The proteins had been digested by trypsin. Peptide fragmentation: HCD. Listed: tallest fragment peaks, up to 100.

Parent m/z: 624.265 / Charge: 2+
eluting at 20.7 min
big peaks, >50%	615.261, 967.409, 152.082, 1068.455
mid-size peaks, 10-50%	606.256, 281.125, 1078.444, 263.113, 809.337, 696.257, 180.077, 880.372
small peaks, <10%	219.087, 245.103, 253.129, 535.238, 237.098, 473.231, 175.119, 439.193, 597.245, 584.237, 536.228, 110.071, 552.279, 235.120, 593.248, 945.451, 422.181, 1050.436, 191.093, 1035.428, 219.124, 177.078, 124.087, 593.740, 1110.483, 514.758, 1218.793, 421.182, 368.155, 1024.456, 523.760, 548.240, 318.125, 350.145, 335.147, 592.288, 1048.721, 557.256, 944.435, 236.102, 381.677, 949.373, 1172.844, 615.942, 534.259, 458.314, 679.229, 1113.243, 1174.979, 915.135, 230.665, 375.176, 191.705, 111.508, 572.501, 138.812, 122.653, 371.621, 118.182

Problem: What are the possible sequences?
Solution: [Acetyl]-HTSALC[Carbamidomethyl]NSC[Carbamidomethyl]R (99%)

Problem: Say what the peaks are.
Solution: imm H 110.071, a1 152.082, y1 175.119, b1 180.077, a2 253.129, b2-H2O 263.113, b2 281.125, y2-NH3 318.125, y2 335.147, b3-H2O 350.145, b3 368.155, b4-H2O 421.182, y3 422.181, b4 439.193, y4 536.228, b5 552.279, prec-H2O^2 615.261, y5-NH3 679.229, y5 696.257, y6 809.337, y7 880.372, y8 967.409, y9-H2O 1050.436, y9 1068.455

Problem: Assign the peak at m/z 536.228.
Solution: m/z 536.228 corresponds to y4, i.e. the last 4 residues (NSCR), charge 1+.

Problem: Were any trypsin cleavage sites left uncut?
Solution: Zero missed sites.